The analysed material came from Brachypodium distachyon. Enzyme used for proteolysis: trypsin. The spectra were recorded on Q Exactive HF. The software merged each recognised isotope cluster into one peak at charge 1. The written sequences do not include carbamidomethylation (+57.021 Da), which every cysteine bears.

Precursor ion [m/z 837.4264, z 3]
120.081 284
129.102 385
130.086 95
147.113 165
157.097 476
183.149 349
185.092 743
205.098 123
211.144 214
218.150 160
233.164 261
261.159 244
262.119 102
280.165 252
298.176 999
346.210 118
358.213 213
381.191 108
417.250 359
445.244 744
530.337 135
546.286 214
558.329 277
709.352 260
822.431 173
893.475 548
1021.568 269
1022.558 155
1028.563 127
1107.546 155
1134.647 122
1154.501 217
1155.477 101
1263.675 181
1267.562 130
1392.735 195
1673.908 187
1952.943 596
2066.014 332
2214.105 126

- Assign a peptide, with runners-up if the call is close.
  SPIFLGSSDDVEEIKALYAEQAK
Estimated confidence: very strong
Not ruled out: nothing close

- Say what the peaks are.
  147.113: y1; 218.150: y2; 346.210: y3; 546.286: y5; 709.352: y6; 822.431: y7; 893.475: y8; 1021.568: y9; 1134.647: y10; 1392.735: y12; 1952.943: y18; 2066.014: y19; 185.092: b2; 298.176: b3; 445.244: b4; 558.329: b5; 129.102: y1-H2O; 130.086: y1-NH3; 280.165: b3-H2O; 157.097: a2; 417.250: a4; 530.337: a5; 183.149: int PI-CO; 211.144: int PI; 233.164: int IF-CO; 261.159: int IF; 358.213: int PIF; 120.081: imm. F

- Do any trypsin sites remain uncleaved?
  Uncut after K15; total 1.

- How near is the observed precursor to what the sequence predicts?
  That is an error of -0.6 ppm, since the calculated m/z is 837.4269.

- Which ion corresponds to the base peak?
  m/z 298.176 corresponds to b3, i.e. the first 3 residues (SPI), charge 1+.